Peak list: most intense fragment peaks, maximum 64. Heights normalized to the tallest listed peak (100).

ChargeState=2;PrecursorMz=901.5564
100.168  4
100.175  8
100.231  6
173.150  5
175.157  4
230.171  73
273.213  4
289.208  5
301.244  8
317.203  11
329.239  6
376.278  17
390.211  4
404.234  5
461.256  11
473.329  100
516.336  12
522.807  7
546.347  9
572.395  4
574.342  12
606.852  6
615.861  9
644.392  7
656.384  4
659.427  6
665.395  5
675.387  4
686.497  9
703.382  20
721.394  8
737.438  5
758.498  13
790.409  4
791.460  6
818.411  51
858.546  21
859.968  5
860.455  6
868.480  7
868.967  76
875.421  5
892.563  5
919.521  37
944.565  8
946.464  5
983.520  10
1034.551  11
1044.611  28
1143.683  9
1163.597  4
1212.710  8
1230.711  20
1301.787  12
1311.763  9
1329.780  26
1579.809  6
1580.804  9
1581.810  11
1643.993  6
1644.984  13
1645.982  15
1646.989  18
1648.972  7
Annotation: y1+ +K(+229.16) at 376.28, y2+ +P at 473.33, y3+ +V at 572.40, y4+ +S at 659.43, y5+ +V at 758.50, y7+ +AD at 944.57, y10++ +K(+229.16)GD at 737.44, b1+ +(+229.16)-V at 329.24, b2+ +K(+229.16) at 686.50, b4+ +GD at 858.55, b6+ +AD at 1044.61, b6++ at 522.81, b7+ +V at 1143.68, b8+ +S at 1230.71, b8++ at 615.86, b9+ +V at 1329.78, b9++ at 665.40, b8-H2O+ at 1212.71, b8-H2O++ at 606.85, b9-H2O+ at 1311.76, b9-H2O++ at 656.38, a1+ at 301.24, a9+ at 1301.79, whole tag at 230.17
First choice: (+229.16)-VK(+229.16)GDADVSVPK(+229.16)
Reliability: secure, 99%
Modified residues: a TMT 6/10/11-plex tag on the N-terminus, a TMT 6/10/11-plex tag on K2 and a TMT 6/10/11-plex tag on K11 | Chemical formula: C72[13C]12H143N16[15N]3O23 | Bond coverage: 8 of 10 | Protein match: Neuroblast differentiation-associated protein AHNAK (AHNAK, Q09666) | Protein's organism: Homo sapiens | Neutral mass: 1801.098 Da
Looks chimeric with: (+229.16)-SSGIENGAFQGM(+15.99)K(+229.16), 2+, precursor 900.47. Ions: b2+ at 404.23, b3+ at 461.26, b4+ at 574.34, b5+ at 703.38, y7+ at 983.52

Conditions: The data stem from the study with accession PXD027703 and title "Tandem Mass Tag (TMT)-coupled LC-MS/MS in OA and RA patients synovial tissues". Sampled organism(s): Homo sapiens. Experimental condition: run type: fraction series; material: synovial tissue; mixed groups: rheumatoid arthritis pools and osteoarthritis pools; extract: high pH reversed-phase peptide fraction. Protease used: trypsin. How were the spectra acquired? On Q Exactive, using HCD.